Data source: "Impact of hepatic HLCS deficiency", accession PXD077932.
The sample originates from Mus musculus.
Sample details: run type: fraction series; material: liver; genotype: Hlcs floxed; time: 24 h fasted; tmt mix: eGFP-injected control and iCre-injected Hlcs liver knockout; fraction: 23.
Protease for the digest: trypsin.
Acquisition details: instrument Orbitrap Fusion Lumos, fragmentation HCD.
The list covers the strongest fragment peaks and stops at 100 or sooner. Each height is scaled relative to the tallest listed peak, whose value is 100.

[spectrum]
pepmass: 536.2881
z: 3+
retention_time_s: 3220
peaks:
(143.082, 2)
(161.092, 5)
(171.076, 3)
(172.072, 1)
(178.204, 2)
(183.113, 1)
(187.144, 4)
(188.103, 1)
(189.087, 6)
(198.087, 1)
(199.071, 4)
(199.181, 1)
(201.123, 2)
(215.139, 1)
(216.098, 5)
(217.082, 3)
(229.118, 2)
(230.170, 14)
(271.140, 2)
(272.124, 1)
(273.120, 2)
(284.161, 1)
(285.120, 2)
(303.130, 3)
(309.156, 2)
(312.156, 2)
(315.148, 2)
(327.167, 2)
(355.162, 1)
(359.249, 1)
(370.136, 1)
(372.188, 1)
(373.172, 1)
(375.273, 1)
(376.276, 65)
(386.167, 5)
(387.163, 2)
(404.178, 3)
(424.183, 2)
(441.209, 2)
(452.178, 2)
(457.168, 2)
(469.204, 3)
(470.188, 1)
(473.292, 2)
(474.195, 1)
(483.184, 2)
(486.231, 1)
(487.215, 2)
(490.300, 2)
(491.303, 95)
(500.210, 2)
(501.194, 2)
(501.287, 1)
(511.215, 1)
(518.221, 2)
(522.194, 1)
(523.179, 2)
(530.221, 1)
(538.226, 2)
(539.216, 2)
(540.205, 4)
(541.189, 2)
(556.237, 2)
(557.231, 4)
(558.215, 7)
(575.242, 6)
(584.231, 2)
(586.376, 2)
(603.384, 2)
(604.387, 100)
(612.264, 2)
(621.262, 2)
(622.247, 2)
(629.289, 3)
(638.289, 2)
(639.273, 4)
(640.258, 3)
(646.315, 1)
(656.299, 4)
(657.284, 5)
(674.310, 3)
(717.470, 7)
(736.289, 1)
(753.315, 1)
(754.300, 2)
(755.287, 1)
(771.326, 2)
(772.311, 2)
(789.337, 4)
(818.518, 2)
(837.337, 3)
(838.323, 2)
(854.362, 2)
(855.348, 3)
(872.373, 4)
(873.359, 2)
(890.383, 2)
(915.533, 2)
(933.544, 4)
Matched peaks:
a2+: 161.09
b2-H2O+: 171.08
internal NG: 172.07
internal TI-CO: 187.14
internal NT-CO: 188.10
b2+: 189.09
internal NT-H2O: 198.09
internal DT-H2O: 199.07
internal LD-CO: 201.12
internal TI: 215.14
internal NT: 216.10
internal DT: 217.08
internal LD: 229.12
intact tag: 230.17
internal NGV: 271.14
internal GVD: 272.12
internal TNG: 273.12
b3-H2O+: 285.12
b3+: 303.13
y1-NH3+: 359.25
internal TNGV: 372.19
internal GVDT: 373.17
y1+: 376.28
b4-H2O+: 386.17
internal NTNG: 387.16
b4+: 404.18
y2-H2O+: 473.29
y2+: 491.30
b5-H2O+: 500.21
b5-NH3+: 501.19
b5+: 518.22
b6-H2O+: 557.23
b6-NH3+: 558.22
b6+: 575.24
y3-H2O+: 586.38
y3+: 604.39
a7+: 646.32
b7-H2O+: 656.30
b7-NH3+: 657.28
b7+: 674.31
y4+: 717.47
b8-H2O+: 771.33
b8-NH3+: 772.31
b8+: 789.34
y5+: 818.52
b9-H2O+: 872.37
b9-NH3+: 873.36
b9+: 890.38
y6-H2O+: 915.53
y6+: 933.54
Rank 1: TSNTNGVDTILDK[TMT6plex]
Estimated confidence: 0.99
Other contenders: nothing close
Modifications: a TMT 6/10/11-plex tag on K13
Formula: C64[13C]4H116N17[15N]O26
Calculated monoisotopic mass: 1605.8413 Da
Error: +0.7 ppm
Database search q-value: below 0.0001
Organism: Mus musculus
Observed mass: 1605.842 Da